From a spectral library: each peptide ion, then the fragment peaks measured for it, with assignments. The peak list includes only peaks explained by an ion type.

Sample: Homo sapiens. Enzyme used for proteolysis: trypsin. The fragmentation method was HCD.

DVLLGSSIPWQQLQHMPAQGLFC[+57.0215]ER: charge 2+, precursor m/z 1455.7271
    215.103 [110] = b2
    328.185 [197] = b3
    412.201 [30] = int. PWQ
    441.268 [38] = b4
    464.190 [32] = y3
    556.286 [31] = int. WQQL
    567.317 [45] = b6-H2O
    585.319 [38] = b6
    611.260 [57] = y4
    653.344 [123] = int. PWQQL
    654.342 [164] = b7-H2O
    767.422 [64] = b8-H2O
    781.378 [183] = y6
    909.434 [47] = y7
    980.477 [36] = y8
    1063.508 [611] = y17²⁺
    1077.510 [1000] = y9
    1208.553 [336] = y10
    1345.611 [380] = y11
    1447.215 [153] = prec-NH3²⁺
    1473.675 [136] = y12
    1586.760 [94] = y13
    1702.895 [61] = b15
    1833.919 [259] = b16
    2126.016 [518] = y17
Confidence in the match: confident

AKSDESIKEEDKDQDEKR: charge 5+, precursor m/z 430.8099
    175.071 [143] = int. SD-CO
    175.118 [369] = y1
    183.113 [75] = b2-NH3
    200.139 [117] = b2
    203.066 [193] = int. SD
    207.626 [1000] = y3-H2O²⁺
    216.632 [297] = y3²⁺
    217.081 [176] = int. ES
    240.134 [99] = int. KE-H2O
    245.076 [120] = int. DE
    258.145 [94] = int. KE
    286.187 [110] = y2-NH3
    303.213 [312] = y2
    314.099 [56] = int. SDE-H2O
    329.168 [73] = y5-H2O²⁺
    329.659 [227] = y5-NH3²⁺
    332.109 [104] = int. SDE
    345.168 [116] = y8³⁺
    395.689 [160] = y6²⁺
    402.198 [87] = b4
    415.231 [75] = y3-NH3
    459.737 [104] = y7²⁺
    473.895 [138] = y11³⁺
    502.216 [89] = int. KEED
    511.595 [120] = y12³⁺
    540.604 [83] = y13³⁺
    540.938 [119] = y13³⁺ 13C
    547.282 [226] = y4
    572.766 [94] = y9-H2O²⁺
    583.621 [132] = y14³⁺
    637.291 [152] = y10-H2O²⁺
    646.288 [250] = y10²⁺
    650.974 [78] = y16³⁺
    675.348 [130] = y5
    710.337 [194] = y11²⁺
    790.369 [195] = y6
Confidence in the match: confident